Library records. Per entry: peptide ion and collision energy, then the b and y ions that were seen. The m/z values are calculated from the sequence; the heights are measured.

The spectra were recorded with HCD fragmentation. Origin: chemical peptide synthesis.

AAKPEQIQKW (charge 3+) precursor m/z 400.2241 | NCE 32
(143.081;34) "b2"
(205.097;41) "y1"
(249.140;2) "b5++"
(271.176;10) "b3"
(287.671;4) "y4++"
(313.169;5) "b6++"
(333.192;100) "y2"
(368.229;5) "b4"
(433.740;2) "b8++"
(461.251;39) "y3"
(464.748;45) "y7++"
(497.272;33) "b5"
(528.795;23) "y8++"
(564.314;7) "y9++"
(574.335;24) "y4"
(625.330;44) "b6"
(702.393;11) "y5"
(738.414;3) "b7"
(831.436;8) "y6"
(866.473;1) "b8"
(928.489;54) "y7"

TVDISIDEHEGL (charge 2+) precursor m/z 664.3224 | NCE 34
(132.102;16) "y1"
(189.123;2) "y2"
(201.123;95) "b2"
(316.150;100) "b3"
(429.234;3) "b4"
(455.225;38) "y4"
(516.266;2) "b5"
(584.267;14) "y5"
(699.294;21) "y6"
(812.378;11) "y7"
(899.411;42) "y8"
(1012.495;14) "y9"
(1127.521;37) "y10"

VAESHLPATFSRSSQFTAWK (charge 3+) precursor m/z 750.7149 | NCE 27
(147.113;14) "y1"
(171.113;9) "b2"
(333.192;12) "y2"
(524.246;13) "b5"
(637.330;28) "b6"
(652.345;6) "y5"
(807.407;100) "y14++"
(863.949;36) "y15++"
(873.434;10) "b16++"
(932.479;17) "y16++"
(959.476;19) "b18++"
(975.995;17) "y17++"
(1040.516;8) "y18++"
(1053.536;34) "b10"

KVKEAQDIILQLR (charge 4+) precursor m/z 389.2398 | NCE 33
(144.605;1) "y2++"
(175.119;51) "y1"
(228.171;7) "b2"
(243.158;2) "b4++"
(265.176;5) "y4++"
(278.676;1) "b5++"
(288.203;52) "y2"
(342.706;3) "b6++"
(356.266;4) "b3"
(400.219;73) "b7++"
(416.262;100) "y3"
(456.761;29) "b8++"
(485.308;3) "b4"
(499.803;3) "y8++"
(529.346;76) "y4"
(556.345;6) "b5"
(642.430;5) "y5"
(684.404;9) "b6"
(713.425;2) "y12++"
(799.431;33) "b7"
(912.515;23) "b8"
(1025.599;2) "b9"

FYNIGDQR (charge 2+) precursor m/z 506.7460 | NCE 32
(175.119;6) "y1"
(238.117;1) "y4++"
(294.659;1) "y5++"
(303.178;83) "y2"
(311.139;25) "b2"
(351.680;1) "y6++"
(418.204;4) "y3"
(425.182;20) "b3"
(433.212;1) "y7++"
(475.226;55) "y4"
(538.266;1) "b4"
(588.310;30) "y5"
(702.353;100) "y6"
(865.416;18) "y7"

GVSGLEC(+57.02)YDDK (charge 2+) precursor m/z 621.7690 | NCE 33
(147.113;47) "y1"
(157.097;92) "b2"
(244.129;28) "b3"
(262.140;51) "y2"
(301.151;12) "b4"
(377.167;29) "y3"
(414.235;9) "b5"
(471.697;14) "y7++"
(540.230;37) "y4"
(543.724;11) "y9++"
(700.261;67) "y5"
(829.303;100) "y6"
(942.387;33) "y7"
(999.409;49) "y8"
(1086.441;96) "y9"

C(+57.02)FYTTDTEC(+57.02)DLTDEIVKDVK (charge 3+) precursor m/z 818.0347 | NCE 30
(147.113;33) "y1"
(246.181;68) "y2"
(308.106;100) "b2"
(361.208;23) "y3"
(471.170;39) "b3"
(489.303;24) "y4"
(572.217;9) "b4"
(580.332;4) "y10++"
(588.372;19) "y5"
(701.456;11) "y6"
(717.861;12) "y12++"
(782.382;6) "y13++"
(830.498;19) "y7"
(832.906;31) "y14++"
(889.340;4) "b7"
(890.419;25) "y15++"
(940.943;50) "y16++"
(945.525;26) "y8"
(991.467;72) "y17++"
(1046.573;33) "y9"
(1072.999;93) "y18++"
(1146.533;10) "y19++"
(1159.657;15) "y10"
(1274.684;8) "y11"
(1434.714;13) "y12"
(1563.757;3) "y13"

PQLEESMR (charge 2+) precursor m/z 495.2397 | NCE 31
(175.119;7) "y1"
(226.119;49) "b2"
(306.159;2) "y2"
(339.203;6) "b3"
(393.191;12) "y3"
(446.713;1) "y7++"
(468.245;1) "b4"
(522.234;16) "y4"
(597.288;1) "b5"
(651.277;35) "y5"
(684.320;1) "b6"
(764.361;100) "y6"
(892.419;39) "y7"

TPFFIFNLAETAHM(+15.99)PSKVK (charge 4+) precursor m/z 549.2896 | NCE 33
(147.113;30) "y1"
(199.108;6) "b2"
(246.181;24) "y2"
(346.176;20) "b3"
(374.276;5) "y3"
(421.731;20) "y7++"
(457.250;13) "y8++"
(461.308;3) "y4"
(493.245;56) "b4"
(507.774;44) "y9++"
(558.361;53) "y5"
(572.295;76) "y10++"
(606.329;95) "b5"
(607.814;100) "y11++"
(664.356;23) "y12++"
(705.396;21) "y6"
(721.377;13) "y13++"
(753.397;35) "b6"
(842.455;13) "y7"
(867.440;48) "b7"
(913.492;7) "y8"
(980.524;7) "b8"
(1014.540;5) "y9"
(1143.583;2) "y10"

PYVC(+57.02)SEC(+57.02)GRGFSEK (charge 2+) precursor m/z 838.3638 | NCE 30
(147.113;14) "y1"
(261.123;100) "b2"
(276.155;4) "y2"
(360.192;32) "b3"
(363.187;12) "y3"
(510.256;2) "y4"
(520.222;9) "b4"
(567.277;8) "y5"
(583.740;2) "b10++"
(607.254;2) "b5"
(657.274;3) "b11++"
(658.772;19) "y11++"
(700.790;4) "b12++"
(708.306;48) "y12++"
(723.378;2) "y6"
(736.297;3) "b6"
(765.311;10) "b13++"
(780.400;10) "y7"
(789.837;33) "y13++"
(940.431;20) "y8"
(1069.473;12) "y9"
(1109.450;4) "b9"
(1156.505;32) "y10"
(1166.472;2) "b10"
(1313.540;5) "b11"
(1316.536;58) "y11"
(1400.572;4) "b12"
(1415.604;35) "y12"
(1529.615;5) "b13"
(1578.667;5) "y13"

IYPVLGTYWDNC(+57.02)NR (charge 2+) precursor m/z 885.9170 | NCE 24
(175.119;1) "y1"
(277.155;7) "b2"
(289.162;1) "y2"
(374.207;3) "b3"
(449.193;1) "y3"
(473.276;6) "b4"
(563.235;4) "y4"
(586.360;7) "b5"
(643.381;2) "b6"
(649.783;5) "y10++"
(678.262;5) "y5"
(699.317;1) "y11++"
(744.429;2) "b7"
(747.843;100) "y12++"
(829.375;9) "y13++"
(864.342;9) "y6"
(907.492;2) "b8"
(1027.405;7) "y7"
(1093.572;1) "b9"
(1128.453;7) "y8"
(1185.474;28) "y9"
(1298.558;16) "y10"
(1397.627;2) "y11"
(1494.679;11) "y12"

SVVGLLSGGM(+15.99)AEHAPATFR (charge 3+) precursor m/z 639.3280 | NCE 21
(187.108;23) "b2"
(286.176;8) "b3"
(343.198;6) "b4"
(456.282;10) "b5"
(569.366;11) "b6"
(591.325;3) "y5"
(602.282;3) "y11++"
(630.793;67) "y12++"
(656.398;10) "b7"
(674.309;100) "y13++"
(730.851;62) "y14++"
(787.393;13) "y15++"
(815.904;58) "y16++"
(865.438;39) "y17++"

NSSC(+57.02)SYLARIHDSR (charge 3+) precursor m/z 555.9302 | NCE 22
(175.119;1) "y1"
(202.082;29) "b2"
(262.151;20) "y2"
(289.114;3) "b3"
(377.178;1) "y3"
(392.215;1) "y6++"
(427.733;3) "y7++"
(449.145;1) "b4"
(484.275;4) "y8++"
(514.237;2) "y4"
(520.235;2) "b9++"
(565.807;7) "y9++"
(576.777;1) "b10++"
(609.323;20) "y10++"
(627.321;1) "y5"
(645.306;1) "b11++"
(689.338;37) "y11++"
(702.820;15) "b12++"
(732.854;100) "y12++"
(776.370;17) "y13++"

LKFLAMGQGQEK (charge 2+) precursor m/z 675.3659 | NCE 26
(147.113;18) "y1"
(242.186;37) "b2"
(389.182;4) "y7++"
(389.255;25) "b3"
(461.235;8) "y4"
(502.339;13) "b4"
(573.376;9) "b5"
(618.824;24) "y11++"
(646.315;35) "y6"
(704.416;12) "b6"
(777.356;39) "y7"
(848.393;62) "y8"
(889.496;3) "b8"
(961.477;46) "y9"
(1108.546;100) "y10"
(1203.619;5) "b11"